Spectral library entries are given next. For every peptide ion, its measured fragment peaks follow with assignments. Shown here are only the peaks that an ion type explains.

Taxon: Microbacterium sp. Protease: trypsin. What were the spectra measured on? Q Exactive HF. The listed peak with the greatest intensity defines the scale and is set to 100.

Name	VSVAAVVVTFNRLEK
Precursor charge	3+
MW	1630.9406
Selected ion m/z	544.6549
   mass/charge           Int.            ion
--------------------------------------------
        120.08             41          Imm-F
        129.10             11         y1-H2O
        130.09             13         y1-NH3
        143.08             15        int(AA)
        143.12             44     int(VA-CO)
        147.11             16             y1
        159.11            100             a2
        169.10             14         b2-H2O
        171.11             53        int(VA)
        171.15             28     int(VV-CO)
        187.11             77             b2
        199.14             18        int(VV)
        242.15             85       int(VAA)
        258.14             32         y2-H2O
        268.17             23         b3-H2O
        270.18             17       int(AVV)
        329.18             35      int(SVAA)
        341.22             40      int(VAAV)
        410.24             16         b5-H2O
        428.25             13             b5
        659.38             11             y5
        806.45             24             y6
        890.47              7         y7-NH3
        907.50             77             y7
       1006.57             88             y8
       1105.64             75             y9
       1204.70             14            y10
       1275.74              9            y11
END
Confidence in the match: 99%

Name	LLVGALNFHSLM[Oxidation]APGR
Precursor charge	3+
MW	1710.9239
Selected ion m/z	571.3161
   mass/charge           Int.            ion
--------------------------------------------
        120.08              6          Imm-F
        129.10              3     int(VG-CO)
        157.10             11        int(VG)
        157.13              6     int(AL-CO)
        175.12             16             y1
        185.13              2        int(AL)
        199.18            100             a2
        227.18             50             b2
        228.13             23        int(LN)
        242.15              3       int(GAL)
        312.17              4         y3-NH3
        329.19             17             y3
        400.23              8             y4
        483.27              2       y5-CH4SO
        547.27              3             y5
        596.35              6       y6-CH4SO
        660.35              3             y6
        747.39             14             y7
        820.44             12       y8-CH4SO
        884.44             12             y8
        967.51              6       y9-CH4SO
       1031.51              3             y9
       1145.56              6            y10
END
Confidence in the match: 99%

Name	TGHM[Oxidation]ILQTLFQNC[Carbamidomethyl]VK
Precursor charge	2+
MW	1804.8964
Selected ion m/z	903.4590
   mass/charge           Int.            ion
--------------------------------------------
        129.10             37         y1-H2O
        147.11             25             y1
        296.14            100             b3
        443.17             70             b4
        528.26             24             a5
        556.26             25             b5
        795.38             33             y6
        908.47             25             y7
       1009.51             26             y8
       1137.57             32             y9
       1250.64             38            y10
       1363.72             37            y11
END
Confidence in the match: 99%